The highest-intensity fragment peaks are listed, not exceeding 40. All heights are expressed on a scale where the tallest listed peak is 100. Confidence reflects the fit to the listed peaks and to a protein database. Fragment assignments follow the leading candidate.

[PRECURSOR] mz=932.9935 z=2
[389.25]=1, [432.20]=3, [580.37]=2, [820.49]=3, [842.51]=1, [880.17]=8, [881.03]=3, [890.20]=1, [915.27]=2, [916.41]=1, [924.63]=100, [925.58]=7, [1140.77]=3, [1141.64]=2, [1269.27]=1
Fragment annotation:
| m/z | ion |
|---|---|
| 1140.77 | y10 |
| 820.49 | y15++ |
| 580.37 | b6-NH3 |
| 1141.64 | y10 iso1 |
| 389.25 | y3 |
Candidate peptides: {"QPGSNIKPLYYSGAIEK": "60%"}
Measured neutral mass: 1863.972 Da

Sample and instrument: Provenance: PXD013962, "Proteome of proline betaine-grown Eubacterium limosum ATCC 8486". The sample material stems from Eubacterium limosum. The study asks which enzymes let the human gut acetogen Eubacterium limosum demethylate proline betaine to N-methyl proline. Cells grown on defined medium with proline betaine were profiled by proteomics, and the proteomes were compared with lactate-grown cells to find the proline betaine:tetrahydrofolate methyltransferase system. Sample conditions: strain: ATCC 8486; material: cells; medium: defined medium with 50 mM proline betaine; treatment: growth substrate proline betaine. Proteins were proteolysed with trypsin. Instrument: Orbitrap Fusion. Expect fragment mass errors of up to 0.5 m/z.